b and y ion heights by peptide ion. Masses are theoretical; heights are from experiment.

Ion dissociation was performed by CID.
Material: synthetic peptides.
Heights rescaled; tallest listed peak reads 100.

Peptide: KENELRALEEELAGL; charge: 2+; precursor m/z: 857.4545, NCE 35
mz: 372.188 ab: 1 assignment: b3 | mz: 373.245 ab: 2 assignment: y4 | mz: 501.230 ab: 3 assignment: b4 | mz: 502.287 ab: 2 assignment: y5 | mz: 542.293 ab: 2 assignment: b9++ |
mz: 607.343 ab: 5 assignment: y11++ | mz: 614.314 ab: 2 assignment: b5 | mz: 631.330 ab: 2 assignment: y6 | mz: 671.336 ab: 22 assignment: b11++ | mz: 727.878 ab: 56 assignment: b12++ |
mz: 728.886 ab: 2 assignment: y13++ | mz: 760.372 ab: 1 assignment: y7 | mz: 763.396 ab: 100 assignment: b13++ | mz: 770.416 ab: 5 assignment: b6 | mz: 791.907 ab: 35 assignment: b14++ |
mz: 793.407 ab: 2 assignment: y14++ | mz: 841.453 ab: 6 assignment: b7 | mz: 954.537 ab: 11 assignment: b8 | mz: 1083.579 ab: 13 assignment: b9 | mz: 1100.595 ab: 3 assignment: y10 |
mz: 1212.622 ab: 8 assignment: b10 | mz: 1213.679 ab: 10 assignment: y11 | mz: 1341.664 ab: 8 assignment: b11 | mz: 1342.721 ab: 4 assignment: y12 | mz: 1454.749 ab: 2 assignment: b12 |
mz: 1456.764 ab: 3 assignment: y13 | mz: 1585.807 ab: 3 assignment: y14

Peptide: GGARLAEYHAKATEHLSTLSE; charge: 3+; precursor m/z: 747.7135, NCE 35
mz: 235.092 ab: 5 assignment: y2 | mz: 449.224 ab: 2 assignment: y4 | mz: 455.272 ab: 2 assignment: b5 | mz: 478.241 ab: 20 assignment: b9++ | mz: 513.759 ab: 20 assignment: b10++ |
mz: 526.310 ab: 6 assignment: b6 | mz: 536.256 ab: 9 assignment: y5 | mz: 577.807 ab: 14 assignment: b11++ | mz: 608.314 ab: 2 assignment: y11++ | mz: 613.325 ab: 9 assignment: b12++ |
mz: 643.833 ab: 5 assignment: y12++ | mz: 649.340 ab: 11 assignment: y6 | mz: 655.352 ab: 46 assignment: b7 | mz: 663.849 ab: 100 assignment: b13++ | mz: 712.362 ab: 3 assignment: y13++ |
mz: 728.371 ab: 8 assignment: b14++ | mz: 786.399 ab: 5 assignment: y7 | mz: 793.894 ab: 20 assignment: y14++ | mz: 796.900 ab: 25 assignment: b15++ | mz: 818.416 ab: 11 assignment: b8 |
mz: 853.442 ab: 52 assignment: b16++ | mz: 858.415 ab: 2 assignment: y15++ | mz: 896.958 ab: 28 assignment: b17++ | mz: 915.442 ab: 3 assignment: y8 | mz: 947.482 ab: 20 assignment: b18++ |
mz: 955.474 ab: 9 assignment: b9 | mz: 1004.024 ab: 32 assignment: b19++ | mz: 1016.490 ab: 5 assignment: y9 | mz: 1026.512 ab: 5 assignment: b10 | mz: 1047.540 ab: 6 assignment: b20++ |
mz: 1087.527 ab: 8 assignment: y10 | mz: 1215.622 ab: 5 assignment: y11 | mz: 1286.659 ab: 3 assignment: y12

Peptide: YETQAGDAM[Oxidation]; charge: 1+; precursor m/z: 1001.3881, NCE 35
mz: 293.113 ab: 1 assignment: b2 | mz: 394.161 ab: 3 assignment: b3 | mz: 409.139 ab: 4 assignment: y4 | mz: 480.176 ab: 39 assignment: y5 | mz: 522.219 ab: 4 assignment: b4 |
mz: 593.257 ab: 28 assignment: b5 | mz: 608.234 ab: 19 assignment: y6 | mz: 650.278 ab: 9 assignment: b6 | mz: 709.282 ab: 60 assignment: y7 | mz: 765.305 ab: 71 assignment: b7 |
mz: 836.342 ab: 100 assignment: b8 | mz: 838.325 ab: 2 assignment: y8

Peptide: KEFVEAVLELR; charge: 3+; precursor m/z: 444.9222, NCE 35
mz: 175.119 ab: 4 assignment: y1 | mz: 265.668 ab: 26 assignment: y4++ | mz: 288.203 ab: 16 assignment: y2 | mz: 315.203 ab: 19 assignment: y5++ | mz: 317.166 ab: 4 assignment: b5++ |
mz: 350.721 ab: 11 assignment: y6++ | mz: 352.684 ab: 14 assignment: b6++ | mz: 402.219 ab: 79 assignment: b7++ | mz: 405.213 ab: 2 assignment: b3 | mz: 415.243 ab: 1 assignment: y7++ |
mz: 417.246 ab: 62 assignment: y3 | mz: 458.761 ab: 18 assignment: b8++ | mz: 504.282 ab: 6 assignment: b4 | mz: 523.282 ab: 12 assignment: b9++ | mz: 530.330 ab: 100 assignment: y4 |
mz: 579.824 ab: 5 assignment: b10++ | mz: 602.832 ab: 1 assignment: y10++ | mz: 629.398 ab: 10 assignment: y5 | mz: 633.324 ab: 12 assignment: b5 | mz: 700.435 ab: 5 assignment: y6 |
mz: 704.361 ab: 47 assignment: b6 | mz: 803.430 ab: 30 assignment: b7

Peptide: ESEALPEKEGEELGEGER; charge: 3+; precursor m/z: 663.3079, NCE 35
mz: 330.669 ab: 1 assignment: y6++ | mz: 361.183 ab: 6 assignment: y3 | mz: 417.162 ab: 1 assignment: b4 | mz: 490.226 ab: 5 assignment: y4 | mz: 530.246 ab: 9 assignment: b5 |
mz: 547.247 ab: 30 assignment: y5 | mz: 600.275 ab: 2 assignment: b11++ | mz: 616.791 ab: 1 assignment: y11++ | mz: 721.338 ab: 17 assignment: b13++ | mz: 729.839 ab: 100 assignment: y13++ |
mz: 749.849 ab: 3 assignment: b14++ | mz: 786.381 ab: 9 assignment: y14++ | mz: 789.374 ab: 3 assignment: y7 | mz: 814.370 ab: 4 assignment: b15++ | mz: 821.900 ab: 7 assignment: y15++ |
mz: 886.421 ab: 4 assignment: y16++

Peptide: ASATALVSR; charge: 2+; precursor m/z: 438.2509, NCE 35
mz: 159.076 ab: 14 assignment: b2 | mz: 175.119 ab: 7 assignment: y1 | mz: 262.151 ab: 55 assignment: y2 | mz: 331.161 ab: 28 assignment: b4 | mz: 359.216 ab: 21 assignment: y7++ |
mz: 361.219 ab: 69 assignment: y3 | mz: 402.198 ab: 45 assignment: b5 | mz: 402.732 ab: 10 assignment: y8++ | mz: 474.303 ab: 100 assignment: y4 | mz: 515.282 ab: 34 assignment: b6 |
mz: 545.341 ab: 59 assignment: y5 | mz: 614.351 ab: 31 assignment: b7 | mz: 646.388 ab: 48 assignment: y6 | mz: 701.383 ab: 7 assignment: b8 | mz: 717.425 ab: 48 assignment: y7

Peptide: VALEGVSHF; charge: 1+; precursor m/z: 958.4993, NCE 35
mz: 303.145 ab: 12 assignment: y2 | mz: 390.177 ab: 32 assignment: y3 | mz: 470.261 ab: 6 assignment: b5 | mz: 489.246 ab: 7 assignment: y4 | mz: 546.267 ab: 45 assignment: y5 |
mz: 569.329 ab: 10 assignment: b6 | mz: 656.361 ab: 5 assignment: b7 | mz: 675.310 ab: 20 assignment: y6 | mz: 788.394 ab: 31 assignment: y7 | mz: 793.420 ab: 100 assignment: b8 |
mz: 859.431 ab: 7 assignment: y8

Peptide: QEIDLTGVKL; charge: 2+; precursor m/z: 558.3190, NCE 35
mz: 258.108 ab: 12 assignment: b2 | mz: 260.197 ab: 100 assignment: y2 | mz: 359.265 ab: 6 assignment: y3 | mz: 371.193 ab: 8 assignment: b3 | mz: 416.287 ab: 65 assignment: y4 |
mz: 429.768 ab: 22 assignment: y8++ | mz: 486.219 ab: 6 assignment: b4 | mz: 492.772 ab: 16 assignment: b9++ | mz: 517.334 ab: 68 assignment: y5 | mz: 599.304 ab: 3 assignment: b5 |
mz: 630.419 ab: 28 assignment: y6 | mz: 700.351 ab: 3 assignment: b6 | mz: 745.445 ab: 60 assignment: y7 | mz: 757.373 ab: 2 assignment: b7 | mz: 856.441 ab: 28 assignment: b8 |
mz: 858.529 ab: 42 assignment: y8 | mz: 984.536 ab: 3 assignment: b9 | mz: 987.572 ab: 3 assignment: y9

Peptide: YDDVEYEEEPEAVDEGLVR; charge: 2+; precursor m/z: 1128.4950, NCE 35
mz: 394.124 ab: 2 assignment: b3 | mz: 444.293 ab: 3 assignment: y4 | mz: 493.193 ab: 1 assignment: b4 | mz: 573.336 ab: 7 assignment: y5 | mz: 622.235 ab: 5 assignment: b5 |
mz: 688.362 ab: 20 assignment: y6 | mz: 785.299 ab: 4 assignment: b6 | mz: 787.431 ab: 8 assignment: y7 | mz: 858.468 ab: 7 assignment: y8 | mz: 914.341 ab: 6 assignment: b7 |
mz: 987.511 ab: 1 assignment: y9 | mz: 1043.384 ab: 10 assignment: b8 | mz: 1084.563 ab: 100 assignment: y10 | mz: 1172.427 ab: 26 assignment: b9 | mz: 1213.606 ab: 24 assignment: y11 |
mz: 1342.649 ab: 18 assignment: y12 | mz: 1398.522 ab: 3 assignment: b11 | mz: 1469.559 ab: 3 assignment: b12 | mz: 1471.691 ab: 16 assignment: y13 | mz: 1568.627 ab: 10 assignment: b13 |
mz: 1634.754 ab: 10 assignment: y14 | mz: 1683.654 ab: 1 assignment: b14 | mz: 1763.797 ab: 5 assignment: y15 | mz: 1812.697 ab: 1 assignment: b15